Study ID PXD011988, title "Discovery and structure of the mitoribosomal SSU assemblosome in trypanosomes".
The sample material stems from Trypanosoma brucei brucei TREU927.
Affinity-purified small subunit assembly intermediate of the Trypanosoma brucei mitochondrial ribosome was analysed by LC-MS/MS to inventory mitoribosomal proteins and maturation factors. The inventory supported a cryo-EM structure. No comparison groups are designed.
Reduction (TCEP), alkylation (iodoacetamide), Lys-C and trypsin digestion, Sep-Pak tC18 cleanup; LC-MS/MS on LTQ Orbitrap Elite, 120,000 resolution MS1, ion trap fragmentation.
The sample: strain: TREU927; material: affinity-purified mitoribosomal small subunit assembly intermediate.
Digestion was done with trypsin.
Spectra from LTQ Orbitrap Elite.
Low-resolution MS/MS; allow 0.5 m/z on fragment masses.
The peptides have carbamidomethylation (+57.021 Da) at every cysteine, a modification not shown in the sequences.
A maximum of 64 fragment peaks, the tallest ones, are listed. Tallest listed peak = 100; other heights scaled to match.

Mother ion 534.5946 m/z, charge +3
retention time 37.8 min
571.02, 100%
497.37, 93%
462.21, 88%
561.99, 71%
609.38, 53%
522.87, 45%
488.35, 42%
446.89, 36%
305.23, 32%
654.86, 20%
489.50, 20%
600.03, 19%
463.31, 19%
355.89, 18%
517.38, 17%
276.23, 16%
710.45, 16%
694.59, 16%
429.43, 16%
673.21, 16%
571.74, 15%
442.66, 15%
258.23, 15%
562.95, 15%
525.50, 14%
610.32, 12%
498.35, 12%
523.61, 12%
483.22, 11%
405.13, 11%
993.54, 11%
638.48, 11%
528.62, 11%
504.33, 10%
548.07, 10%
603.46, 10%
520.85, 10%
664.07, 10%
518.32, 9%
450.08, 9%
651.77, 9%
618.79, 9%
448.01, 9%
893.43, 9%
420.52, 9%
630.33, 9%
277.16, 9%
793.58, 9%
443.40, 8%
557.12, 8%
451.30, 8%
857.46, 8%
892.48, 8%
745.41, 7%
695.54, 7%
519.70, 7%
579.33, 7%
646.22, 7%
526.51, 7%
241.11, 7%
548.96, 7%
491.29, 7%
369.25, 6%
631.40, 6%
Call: TRPQFDFTFGETR
Match probability: 0.99
Share of listed intensity explained: 63% | Bonds covered: 8 of 12 | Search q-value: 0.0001 | Protein: Uncharacterized protein (Tb10.61.0430, Q387S8) | Protein positions: 76-88
Ion assignments: b_9 2+ = 571.02 | b_8 2+ = 497.37 | y_4 = 462.21 | b_9-H2O 2+ = 561.99 | y_5 = 609.38 | b_8-H2O 2+ = 488.35 | b_7 2+ = 446.89 | y_5 2+ = 305.23 | b_11-H2O 2+ = 654.86 | y_4 iso1 = 463.31 | y_6 2+ = 355.89 | y_2 = 276.23 | y_6 = 710.45 | y_7 2+ = 429.43 | y_11 2+ = 673.21 | b_2 = 258.23 | y_5 iso1 = 610.32 | y_3 = 405.13 | b_8 = 993.54 | p-H2O 3+ = 528.62 | b_11 2+ or y_11-H2O 2+ = 664.07 | b_5 = 630.33 | y_7 = 857.46 | b_7 = 892.48 | b_6 = 745.41 | b_2-NH3 = 241.11